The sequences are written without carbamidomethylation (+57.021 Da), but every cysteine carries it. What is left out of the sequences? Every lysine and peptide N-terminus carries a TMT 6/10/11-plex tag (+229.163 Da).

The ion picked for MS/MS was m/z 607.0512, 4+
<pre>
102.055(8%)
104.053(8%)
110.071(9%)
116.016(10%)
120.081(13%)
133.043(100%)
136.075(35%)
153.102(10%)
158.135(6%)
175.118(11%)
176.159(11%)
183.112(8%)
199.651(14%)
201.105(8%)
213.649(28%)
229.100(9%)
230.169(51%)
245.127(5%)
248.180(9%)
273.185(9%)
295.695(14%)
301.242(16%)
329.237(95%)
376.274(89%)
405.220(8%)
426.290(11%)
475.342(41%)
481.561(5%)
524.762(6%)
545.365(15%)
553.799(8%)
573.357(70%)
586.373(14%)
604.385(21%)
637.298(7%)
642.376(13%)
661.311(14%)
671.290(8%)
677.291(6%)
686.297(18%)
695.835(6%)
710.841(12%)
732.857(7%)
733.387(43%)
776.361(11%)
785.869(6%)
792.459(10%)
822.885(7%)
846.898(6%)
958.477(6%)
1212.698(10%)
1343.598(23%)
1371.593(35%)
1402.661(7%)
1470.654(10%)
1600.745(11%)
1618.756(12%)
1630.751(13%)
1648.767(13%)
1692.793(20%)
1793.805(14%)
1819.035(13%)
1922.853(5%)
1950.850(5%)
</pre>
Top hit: VPFCPMVGSEVYSTEVK with a calcium ion in place of two protons (+37.947 Da); the site is not settled (confidence 0.90)
Protein: RuvB-like helicase (NEMVEDRAFT_v1g186514, A7S760) | Protein positions: 91-107 | Taxon: Nematostella vectensis | Measured neutral mass: 2424.176 Da
Peak labels:
imm(E) 102.055
imm(M) 104.053
imm(F) 120.081
imm(C(cam)) 133.043
imm(Y) 136.075
PM-CO internal 201.105
PM internal 229.100
whole tag 230.169
PF internal 245.127
a1 301.242
b1 329.237
y1 376.274
b2 426.290
y2 475.342
a3 545.365
b3 573.357
y3-H2O 586.373
y3 604.385
y11^2+ 732.857
b4 733.387
y5 792.459
y13^2+ 846.898
a10 1343.598
b10 1371.593
b11 1470.654
y13 1692.793
a15 1922.853
b15 1950.850

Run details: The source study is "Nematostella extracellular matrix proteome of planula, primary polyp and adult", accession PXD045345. The biological source of the sample is Nematostella vectensis. The sample: material: decellularized mesoglea (extracellular matrix). Peptides were generated by digestion with trypsin. Mass spectrometer: Q Exactive.